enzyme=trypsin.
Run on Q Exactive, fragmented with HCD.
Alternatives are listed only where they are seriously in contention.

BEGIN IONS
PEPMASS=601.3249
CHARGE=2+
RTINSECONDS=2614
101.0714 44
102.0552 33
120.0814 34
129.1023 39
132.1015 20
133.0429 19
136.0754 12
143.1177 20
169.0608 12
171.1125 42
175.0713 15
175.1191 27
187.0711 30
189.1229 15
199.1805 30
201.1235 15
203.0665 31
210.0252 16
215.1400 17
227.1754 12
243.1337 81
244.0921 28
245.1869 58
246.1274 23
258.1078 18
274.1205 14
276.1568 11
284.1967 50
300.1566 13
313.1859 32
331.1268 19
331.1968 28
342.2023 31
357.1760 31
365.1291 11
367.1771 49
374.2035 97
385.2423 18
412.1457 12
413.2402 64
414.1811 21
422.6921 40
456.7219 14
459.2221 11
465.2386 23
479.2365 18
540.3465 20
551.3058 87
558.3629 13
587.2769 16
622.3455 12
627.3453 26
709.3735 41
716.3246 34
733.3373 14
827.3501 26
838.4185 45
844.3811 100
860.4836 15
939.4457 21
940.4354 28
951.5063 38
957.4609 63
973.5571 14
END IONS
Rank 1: SDQKQEQLLL (0.99)
Mods: none
Elemental formula: C51H88N14O19
Theoretical neutral mass: 1200.6350 Da
Share of listed intensity explained: 32%
Bond coverage: 8 of 9
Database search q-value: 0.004
Source protein: Signal transducer and activator of transcription 1-alpha/beta (STAT1, P42224)
Residues: 190-199
Taxon: Homo sapiens
Neutral mass: 1200.635 Da
Peptide ends: one end was not made by the enzyme
Order not shown by the fragments: S1-D2
Fragment matches: 132.1015: y1, 245.1869: y2, 203.0665: b2, 331.1268: b3, 459.2221: b4, 587.2769: b5, 716.3246: b6, 844.3811: b7, 422.6921: b7²⁺, 957.4609: b8, 479.2365: b8²⁺, 227.1754: y2-H2O, 827.3501: b7-NH3, 414.1811: b7-NH3²⁺, 939.4457: b8-H2O, 940.4354: b8-NH3, 175.0713: a2, 101.0714: Imm-Q, 102.0552: Imm-E